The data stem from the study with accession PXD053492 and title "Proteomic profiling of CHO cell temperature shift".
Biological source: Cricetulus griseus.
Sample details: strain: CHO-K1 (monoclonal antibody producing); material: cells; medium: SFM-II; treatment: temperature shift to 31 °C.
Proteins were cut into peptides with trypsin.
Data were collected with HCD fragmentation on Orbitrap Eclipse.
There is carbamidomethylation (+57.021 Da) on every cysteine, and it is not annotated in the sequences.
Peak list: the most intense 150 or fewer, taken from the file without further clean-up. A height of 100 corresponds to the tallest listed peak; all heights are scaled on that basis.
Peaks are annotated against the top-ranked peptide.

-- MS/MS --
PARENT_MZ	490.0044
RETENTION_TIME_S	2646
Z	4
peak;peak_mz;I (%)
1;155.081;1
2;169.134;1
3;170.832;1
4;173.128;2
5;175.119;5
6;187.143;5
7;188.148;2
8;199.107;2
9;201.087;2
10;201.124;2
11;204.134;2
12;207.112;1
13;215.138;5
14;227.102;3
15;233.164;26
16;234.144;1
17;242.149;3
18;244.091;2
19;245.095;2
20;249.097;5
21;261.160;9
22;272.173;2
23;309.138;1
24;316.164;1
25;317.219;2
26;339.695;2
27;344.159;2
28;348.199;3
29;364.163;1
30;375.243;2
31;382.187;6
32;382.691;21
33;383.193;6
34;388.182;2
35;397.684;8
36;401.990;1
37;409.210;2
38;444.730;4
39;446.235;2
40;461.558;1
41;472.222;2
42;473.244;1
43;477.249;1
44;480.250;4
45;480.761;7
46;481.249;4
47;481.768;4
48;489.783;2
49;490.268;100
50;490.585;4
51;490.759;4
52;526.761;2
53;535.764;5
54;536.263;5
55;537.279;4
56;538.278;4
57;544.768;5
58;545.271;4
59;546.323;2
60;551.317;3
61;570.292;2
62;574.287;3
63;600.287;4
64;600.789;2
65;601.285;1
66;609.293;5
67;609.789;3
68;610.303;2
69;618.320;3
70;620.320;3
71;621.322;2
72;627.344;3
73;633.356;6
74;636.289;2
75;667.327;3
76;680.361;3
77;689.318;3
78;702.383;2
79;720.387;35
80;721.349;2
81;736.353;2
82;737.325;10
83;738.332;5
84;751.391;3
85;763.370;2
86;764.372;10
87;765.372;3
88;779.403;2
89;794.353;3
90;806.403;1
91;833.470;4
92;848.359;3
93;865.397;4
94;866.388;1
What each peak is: 175.12: y1 +R | 446.24: y4 +EAA | 574.29: y5 +Q | 689.32: y6 +D | 409.21: y7^2 +K | 444.73: y8^2 +A | 480.25: y9^2 +A | 544.77: y10^2 +E | 609.29: y11^2 +E | 627.34: b5 | 535.76: y10-H2O^2 | 600.29: y11-H2O^2 | 721.35: y13-NH3^2 | 526.76: b9-NH3^2 | 536.26: y10-H2O^2 iso1 | 545.27: y10^2 iso1 | 600.79: y11-H2O^2 iso1 | 601.29: y11-H2O^2 iso2
Assignment: LKEQQLEEAAKDQEAAR (prob. 99%)
Chemical formula: C81H137N25O31 | Bond coverage: 10 of 16 | Observed mass: 1955.988 Da | Order taken from the database: L1-Q5, E14-A16
Likely also present: FLSSAAAVSK (2+), giving 234.14: y2 | 261.16: b2 | 546.32: y6 | 633.36: y7 | 720.39: y8 | 833.47: y9